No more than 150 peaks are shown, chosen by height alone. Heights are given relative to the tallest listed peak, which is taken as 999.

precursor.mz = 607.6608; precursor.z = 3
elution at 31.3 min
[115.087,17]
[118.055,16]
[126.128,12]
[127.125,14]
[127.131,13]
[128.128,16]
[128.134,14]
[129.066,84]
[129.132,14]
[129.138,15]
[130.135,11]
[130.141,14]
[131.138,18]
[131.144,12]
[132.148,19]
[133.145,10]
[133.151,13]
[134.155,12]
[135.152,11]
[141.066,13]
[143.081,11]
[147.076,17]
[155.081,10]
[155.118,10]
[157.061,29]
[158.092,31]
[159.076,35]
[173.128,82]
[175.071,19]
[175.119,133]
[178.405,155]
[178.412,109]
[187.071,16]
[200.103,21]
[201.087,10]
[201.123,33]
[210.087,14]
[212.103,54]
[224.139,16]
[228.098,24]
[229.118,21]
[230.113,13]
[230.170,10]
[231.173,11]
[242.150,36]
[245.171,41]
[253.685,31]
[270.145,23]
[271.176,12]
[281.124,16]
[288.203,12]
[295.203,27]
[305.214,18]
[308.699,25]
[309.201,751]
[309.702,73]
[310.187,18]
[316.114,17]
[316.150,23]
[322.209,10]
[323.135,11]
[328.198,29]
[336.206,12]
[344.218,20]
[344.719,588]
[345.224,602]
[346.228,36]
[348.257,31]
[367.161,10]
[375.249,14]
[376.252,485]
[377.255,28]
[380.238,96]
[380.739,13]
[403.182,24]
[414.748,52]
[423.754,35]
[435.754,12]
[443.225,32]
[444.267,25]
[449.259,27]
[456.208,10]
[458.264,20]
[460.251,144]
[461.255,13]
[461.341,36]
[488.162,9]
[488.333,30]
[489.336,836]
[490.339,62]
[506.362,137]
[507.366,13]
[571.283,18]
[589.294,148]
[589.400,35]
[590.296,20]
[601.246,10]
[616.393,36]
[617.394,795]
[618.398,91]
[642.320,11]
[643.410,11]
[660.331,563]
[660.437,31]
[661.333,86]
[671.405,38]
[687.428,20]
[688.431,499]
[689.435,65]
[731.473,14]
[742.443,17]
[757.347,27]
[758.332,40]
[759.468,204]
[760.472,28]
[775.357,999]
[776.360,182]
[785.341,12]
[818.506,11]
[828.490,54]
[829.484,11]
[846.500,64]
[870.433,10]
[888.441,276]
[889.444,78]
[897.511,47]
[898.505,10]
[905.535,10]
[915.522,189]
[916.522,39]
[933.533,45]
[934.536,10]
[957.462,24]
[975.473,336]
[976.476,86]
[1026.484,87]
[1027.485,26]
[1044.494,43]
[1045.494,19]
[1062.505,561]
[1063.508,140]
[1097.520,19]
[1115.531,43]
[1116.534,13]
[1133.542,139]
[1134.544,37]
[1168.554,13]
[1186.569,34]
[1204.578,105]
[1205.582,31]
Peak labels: y1+ 175.119; y2+ 288.203; y3+ 345.224; y4+ 460.251; y5+ 589.294; y6+ 660.331; y7+ 775.357; y8+ 888.441; y9+ 975.473; y10+ 1062.505; y11+ 1133.542; y12+ 1204.578; b1+ 376.252; b2+ 489.336; b3+ 617.394; b4+ 688.431; b5+ 759.468; b6+ 846.500; b7+ 933.533; y1-NH3+ 158.092; y2-NH3+ 271.176; y3-NH3+ 328.198; y4-NH3+ 443.225; y5-H2O+ 571.283; y6-H2O+ 642.320; y7-H2O+ 757.347; y7-NH3+ 758.332; y8-H2O+ 870.433; y9-H2O+ 957.462; y10-H2O+ 1044.494; y11-H2O+ 1115.531; y12-H2O+ 1186.569; b4-NH3+ 671.405; b5-NH3+ 742.443; b6-H2O+ 828.490; b7-H2O+ 915.522; a1+ 348.257; a2+ 461.341; a3+ 589.400; a4+ 660.437; a5+ 731.473; a6+ 818.506; a7+ 905.535; internal AA-CO 115.087; internal AS-H2O 141.066; internal AA 143.081; internal SS-CO 147.076; internal SS-H2O 157.061; internal AS 159.076; internal SI-CO 173.128; internal SS 175.071; internal DA 187.071; internal QA 200.103; internal AE 201.087; internal SI 201.123; internal AAS-H2O 212.103; internal ID 229.118; internal AAS 230.113; internal IQ 242.150; internal DAE 316.114; internal SID 316.150; internal SSID 403.182; whole tag 305.214; reporter ion 126.128; reporter ion 127.125; reporter ion 127.131; reporter ion 128.128; reporter ion 128.134; reporter ion 129.132; reporter ion 129.138; reporter ion 130.135; reporter ion 130.141; reporter ion 131.138; reporter ion 131.144; reporter ion 132.148; reporter ion 133.145; reporter ion 133.151; reporter ion 134.155; reporter ion 135.152; y3+ isotope 346.228; b1+ isotope 377.255; y4+ isotope 461.255; b2+ isotope 490.339; y5+ isotope 590.296; b3+ isotope 618.398; y6+ isotope 661.333; b4+ isotope 689.435; b5+ isotope 760.472; y7+ isotope 776.360; y8+ isotope 889.444; b7-H2O+ isotope 916.522; b7+ isotope 934.536; y9+ isotope 976.476; y10-H2O+ isotope 1045.494; y10+ isotope 1063.508; y11-H2O+ isotope 1116.534; y11+ isotope 1134.544; y12+ isotope 1205.582
Possible sequences:
1. (tmtpro)-AIQAASSIDAEDGLR (0.99)
Bonds covered: 14 of 14 | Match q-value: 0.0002 | Source protein: ER degradation-enhancing alpha-mannosidase-like protein 3 (EDEM3, Q9BZQ6) | Protein's organism: Homo sapiens | Precursor neutral mass: 1819.961 Da | Specificity: one end was not made by the enzyme

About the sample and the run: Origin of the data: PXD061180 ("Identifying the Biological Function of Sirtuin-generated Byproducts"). Sample: Homo sapiens. Recorded for this sample: strain: HCT116; material: cell lysate; extract: soluble fraction after 48-58 °C heat gradient; multiplexed treatments: water control, O-acetyl-ADP-ribose, ADP-ribose, nicotinamide, NAD, AMP (1 mM each). The protease used was trypsin. MS/MS on Orbitrap Fusion Lumos, fragmentation by HCD.